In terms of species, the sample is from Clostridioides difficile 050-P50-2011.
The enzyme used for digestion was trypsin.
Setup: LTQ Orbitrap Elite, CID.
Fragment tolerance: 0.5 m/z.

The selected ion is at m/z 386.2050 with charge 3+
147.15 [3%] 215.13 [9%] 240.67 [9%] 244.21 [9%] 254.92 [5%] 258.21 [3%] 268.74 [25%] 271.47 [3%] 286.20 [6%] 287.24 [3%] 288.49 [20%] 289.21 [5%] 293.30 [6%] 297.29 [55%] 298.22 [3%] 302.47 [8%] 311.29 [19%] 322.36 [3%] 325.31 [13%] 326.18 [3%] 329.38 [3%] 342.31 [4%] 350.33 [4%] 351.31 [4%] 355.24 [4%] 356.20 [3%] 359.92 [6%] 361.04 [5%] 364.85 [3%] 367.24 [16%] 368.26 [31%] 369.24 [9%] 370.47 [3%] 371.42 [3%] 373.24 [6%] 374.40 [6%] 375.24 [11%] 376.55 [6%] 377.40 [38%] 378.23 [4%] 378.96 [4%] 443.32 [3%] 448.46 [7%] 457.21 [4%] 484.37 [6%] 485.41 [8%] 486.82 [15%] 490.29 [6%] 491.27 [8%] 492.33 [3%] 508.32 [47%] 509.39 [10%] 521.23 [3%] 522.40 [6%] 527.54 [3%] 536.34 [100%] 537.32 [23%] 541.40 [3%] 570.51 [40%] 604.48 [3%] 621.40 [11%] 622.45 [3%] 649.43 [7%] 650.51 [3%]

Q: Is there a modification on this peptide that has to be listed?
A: Modifications to report: none.

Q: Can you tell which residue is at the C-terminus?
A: The residue is lysine (K).

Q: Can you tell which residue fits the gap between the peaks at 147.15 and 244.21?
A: A gap of 97.06 fits proline (P), residue mass 97.05.

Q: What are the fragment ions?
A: 147.15 [y1 +K]; 244.21 [y2 +P]; 373.24 [y3 +E]; 536.34 [y4 +Y]; 268.74 [y4(2+)]; 649.43 [y5 +I]; 325.31 [y5(2+)]; 508.32 [b4]; 621.40 [b5 +I]; 311.29 [b5(2+)]; 355.24 [y3-18]; 302.47 [b5-18(2+)]; 367.24 [a3]; 509.39 [b4 13C]; 537.32 [y4 13C]; 622.45 [b5 13C]; 650.51 [y5 13C]

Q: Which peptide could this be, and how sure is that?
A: QHELIYEPK - 99%

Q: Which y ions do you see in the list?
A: y1, y2, y3, y4 and y5.

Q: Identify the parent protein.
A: serine-type D-Ala-D-Ala carboxypeptidase (KRQ00_000908, A0A9P3WQH4), residues 311 to 319; it is shared, with other genes numbering 3.

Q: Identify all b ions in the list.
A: b4 and b5.

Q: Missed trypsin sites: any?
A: None present.